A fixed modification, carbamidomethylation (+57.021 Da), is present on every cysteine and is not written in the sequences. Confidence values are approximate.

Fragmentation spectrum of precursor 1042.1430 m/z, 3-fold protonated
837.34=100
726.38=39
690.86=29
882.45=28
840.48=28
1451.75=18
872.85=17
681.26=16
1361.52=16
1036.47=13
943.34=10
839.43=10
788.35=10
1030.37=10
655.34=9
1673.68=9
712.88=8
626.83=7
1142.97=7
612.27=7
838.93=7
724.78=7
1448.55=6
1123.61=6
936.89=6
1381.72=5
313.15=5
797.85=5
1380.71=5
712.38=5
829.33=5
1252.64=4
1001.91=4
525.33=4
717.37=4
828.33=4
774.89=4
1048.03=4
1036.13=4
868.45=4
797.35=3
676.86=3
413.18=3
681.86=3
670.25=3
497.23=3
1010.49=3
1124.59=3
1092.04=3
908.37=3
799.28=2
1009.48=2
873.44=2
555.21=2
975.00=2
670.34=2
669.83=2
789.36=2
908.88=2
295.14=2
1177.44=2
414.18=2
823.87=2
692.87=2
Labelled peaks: y5 = 555.21, y6 = 670.25, y7 = 799.28, y9 = 943.34, y10 = 1030.37, y11 = 1177.44, y13 = 1361.52, y13++ = 681.26, y14 = 1448.55, y14++ = 724.78, y16 = 1673.68, y16++ = 837.34, y17++ = 872.85, y18++ = 908.37, y19++ = 936.89, y22++ = 1142.97, b5 = 525.33, b8 = 840.48, b10 = 1123.61, b11 = 1252.64, b11++ = 626.83, b12++ = 655.34, b13 = 1380.71, b13++ = 690.86, b14 = 1451.75, b14++ = 726.38, b15++ = 774.89, b16++ = 838.93, b17++ = 882.45, b20++ = 1048.03, y8-H3PO4 = 788.35, y16-H2O++ = 828.33, y17-H3PO4++ = 823.87, b13-H2O++ = 681.86, b14-H2O++ = 717.37, b17-H2O++ = 873.44, prec-H3PO4+++ = 1009.48, prec-H2O+++ = 1036.13, prec-NH3+++ = 1036.47, PQS-H2O internal = 295.14, PQS internal = 313.15, PWE internal = 413.18, PQSPS internal = 497.23, PWEGAA internal = 612.27, b16++ isotope = 839.43, b13 isotope = 1381.72
Interpretation: KPSLVSDLPWEGAAPQSPSFSGSEDSGS(ph)PK
Probability: 0.80
Also possible: KPSLVSDLPWEGAAPQSPSFSGSEDS(ph)GSPK (0.20)
Positional isomers that this scan does not fully resolve.
Protein's organism: Homo sapiens | Precursor neutral mass: 3123.407 Da

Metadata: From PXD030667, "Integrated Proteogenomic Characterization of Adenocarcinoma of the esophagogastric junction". Sample origin: Homo sapiens. Proteins were cut into peptides with trypsin. Analysis was carried out on autoflex.